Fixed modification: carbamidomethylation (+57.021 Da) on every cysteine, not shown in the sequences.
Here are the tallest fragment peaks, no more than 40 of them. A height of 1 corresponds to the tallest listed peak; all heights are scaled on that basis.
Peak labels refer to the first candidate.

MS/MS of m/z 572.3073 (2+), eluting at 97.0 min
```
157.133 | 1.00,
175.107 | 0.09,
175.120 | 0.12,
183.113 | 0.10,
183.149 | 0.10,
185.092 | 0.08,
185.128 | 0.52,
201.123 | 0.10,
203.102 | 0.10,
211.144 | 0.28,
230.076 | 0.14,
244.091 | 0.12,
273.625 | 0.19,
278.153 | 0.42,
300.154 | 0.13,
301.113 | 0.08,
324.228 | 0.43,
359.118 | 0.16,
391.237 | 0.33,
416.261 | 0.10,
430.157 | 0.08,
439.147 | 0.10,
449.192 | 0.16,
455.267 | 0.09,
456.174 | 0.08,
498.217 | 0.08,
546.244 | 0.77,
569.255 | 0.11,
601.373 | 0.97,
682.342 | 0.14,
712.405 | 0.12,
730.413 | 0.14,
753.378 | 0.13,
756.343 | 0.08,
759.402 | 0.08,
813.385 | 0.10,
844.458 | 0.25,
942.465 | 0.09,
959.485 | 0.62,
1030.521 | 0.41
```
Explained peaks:
- y2, 278.153
- y3, 391.237
- y5, 601.373
- y6, 730.413
- y7, 844.458
- y8, 959.485
- y9, 1030.521
- b2, 185.128
- b3, 300.154
- b7, 753.378
- y6-H2O, 712.405
- y8-NH3, 942.465
- a2, 157.133
- int PL-CO, 183.149
- int PL, 211.144
- int DN, 230.076
- int NE, 244.091
- int ADN, 301.113
- int PLL, 324.228
- int DNE, 359.118
- int ADNE, 430.157
- int PLLM, 455.267
- int DNEP, 456.174
Match: LADNEPLLMK (0.99)
Modifications: none
Mass error: -0.4 ppm
Explained intensity: 73%
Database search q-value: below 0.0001
Protein: Valine--tRNA ligase (valS, Q9HXH0)
Precursor neutral mass: 1142.600 Da
Order not fixed by the main ion series: P6-L7, M9-K10

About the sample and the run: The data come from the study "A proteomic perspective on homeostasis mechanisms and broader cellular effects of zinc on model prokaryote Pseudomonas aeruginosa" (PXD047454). Origin (species): Pseudomonas aeruginosa PAO1. Experimental condition: material: cells; medium: M9 minimal medium; time: 16 h (mid-log phase). The proteins were cleaved with trypsin. Acquired on Q Exactive.